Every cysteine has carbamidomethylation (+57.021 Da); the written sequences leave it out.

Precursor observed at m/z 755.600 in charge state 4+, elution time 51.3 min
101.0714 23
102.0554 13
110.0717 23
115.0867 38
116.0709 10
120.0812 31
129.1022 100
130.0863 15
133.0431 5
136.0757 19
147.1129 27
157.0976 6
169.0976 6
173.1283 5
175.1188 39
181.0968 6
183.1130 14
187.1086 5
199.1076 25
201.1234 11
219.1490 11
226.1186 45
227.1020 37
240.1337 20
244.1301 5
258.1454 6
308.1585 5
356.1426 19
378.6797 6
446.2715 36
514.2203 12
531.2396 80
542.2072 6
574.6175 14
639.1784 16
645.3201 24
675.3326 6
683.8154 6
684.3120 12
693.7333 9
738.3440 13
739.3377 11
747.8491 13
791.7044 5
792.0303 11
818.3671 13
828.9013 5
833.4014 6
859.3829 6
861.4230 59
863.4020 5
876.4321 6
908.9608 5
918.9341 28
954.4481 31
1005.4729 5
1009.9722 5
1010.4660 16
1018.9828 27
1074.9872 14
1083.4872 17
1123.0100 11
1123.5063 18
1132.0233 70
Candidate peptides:
#1 KEASDPQPEEADGGLKSWRESCDSALR at M+1	85%
Modifications: only the fixed ones
Elemental formula: C124H196N38O48S
Share of listed intensity explained: 61%
Cleavages seen: 12 of 26
Source protein: F-actin-capping protein subunit alpha-1 (CAPZA1, P52907)
Protein positions: 103-129
Taxon: Homo sapiens
Precursor neutral mass: 3018.371 Da (M+1 peak)
Order not fixed by the main ion series: K1-E2, A3-D5, P6-Q7, G13-L15, S17-D23, S24-L26
What each peak is: 101.0714 is imm. Q, 102.0554 is imm. E, 133.0431 is imm. C(cam), 175.1188 is y1+, 199.1076 is int(PE-CO), 226.1186 is int(PQ), 227.1020 is int(PE), 240.1337 is b2-H2O+, 258.1454 is b2+, 356.1426 is int(PEE), 378.6797 is b7++, 446.2715 is y4+, 514.2203 is b5-NH3+, 531.2396 is b5+, 542.2072 is int(PEEAD), 574.6175 is y15+++, 683.8154 is y11++, 684.3120 is y11++ M+1, 738.3440 is b7-H2O+, 747.8491 is y12++, 861.4230 is y15++, 918.9341 is y16++, 954.4481 is y17++, 1009.9722 is y18-H2O++, 1010.4660 is y18-NH3++, 1018.9828 is y18++, 1074.9872 is y19-NH3++, 1083.4872 is y19++, 1123.0100 is y20-H2O++, 1123.5063 is y20-NH3++, 1132.0233 is y20++

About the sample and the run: Species sampled: Homo sapiens. Sample details: material: peripheral blood mononuclear cells; treatment: inflammatory stimulation plus dexamethasone; extract: cytoplasmic proteins. Digestion: trypsin. The peptide ions were fragmented by HCD.